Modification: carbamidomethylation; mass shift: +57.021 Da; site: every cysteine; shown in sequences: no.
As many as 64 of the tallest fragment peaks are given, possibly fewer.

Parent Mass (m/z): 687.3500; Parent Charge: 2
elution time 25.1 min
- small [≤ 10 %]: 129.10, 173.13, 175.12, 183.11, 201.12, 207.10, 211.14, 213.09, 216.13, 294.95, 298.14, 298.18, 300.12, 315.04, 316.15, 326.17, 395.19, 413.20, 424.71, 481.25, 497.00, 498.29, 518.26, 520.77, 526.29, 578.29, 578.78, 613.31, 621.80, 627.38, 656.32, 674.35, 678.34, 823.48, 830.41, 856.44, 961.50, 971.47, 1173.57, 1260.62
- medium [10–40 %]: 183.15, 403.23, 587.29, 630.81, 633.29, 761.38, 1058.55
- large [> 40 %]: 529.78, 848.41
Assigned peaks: 175.12 (y1), 403.23 (y3), 518.26 (y4), 633.29 (y5), 761.38 (y6), 848.41 (y7), 424.71 (y7++), 961.50 (y8), 481.25 (y8++), 1058.55 (y9), 529.78 (y9++), 1173.57 (y10), 587.29 (y10++), 1260.62 (y11), 630.81 (y11++), 201.12 (b2), 316.15 (b3), 413.20 (b4), 526.29 (b5), 613.31 (b6), 856.44 (b8), 971.47 (b9), 830.41 (y7-H2O), 520.77 (y9-H2O++), 578.29 (y10-H2O++), 578.78 (y10-NH3++), 621.80 (y11-H2O++), 183.11 (b2-H2O), 298.14 (b3-H2O), 395.19 (b4-H2O), 173.13 (a2), 498.29 (a5), 678.34 (parent-H2O++), 183.15 (int(PI-CO)), 211.14 (int(PI)), 213.09 (int(DP)), 216.13 (int(SK)), 298.18 (int(PIS)), 300.12 (int(SDP)), 326.17 (int(DPI)), 656.32 (int(PISKDD))
Rank 1: LSDPISKDDVER
Confidence in the match: very strong, 99%
Mods: none
Calculated monoisotopic mass: 1372.6834 Da
Explained intensity: 96%
Species: Homo sapiens
Neutral mass: 1372.685 Da
Order not fixed by the main ion series: V10-E11

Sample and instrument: Material from Homo sapiens was analysed. Fragmentation method: HCD.